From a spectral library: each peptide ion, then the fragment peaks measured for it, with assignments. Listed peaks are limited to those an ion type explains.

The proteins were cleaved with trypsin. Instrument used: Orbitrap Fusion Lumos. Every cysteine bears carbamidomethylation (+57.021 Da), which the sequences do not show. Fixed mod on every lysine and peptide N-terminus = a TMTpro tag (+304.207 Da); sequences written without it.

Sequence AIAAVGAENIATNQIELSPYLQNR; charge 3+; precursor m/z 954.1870
BEGIN PEAKS
175.12, 842 [y1]
417.22, 281 [y3]
489.34, 264 [b2]
530.31, 373 [y4]
560.37, 367 [b3]
631.41, 984 [b4]
730.48, 962 [b5]
787.50, 464 [b6]
790.42, 958 [y6]
858.53, 351 [b7]
877.45, 1000 [y7]
990.53, 470 [y8]
1101.62, 441 [b9]
1119.58, 694 [y9]
1214.70, 259 [b10]
1232.66, 390 [y10]
1646.85, 255 [y14]
END PEAKS
Estimated confidence: 99%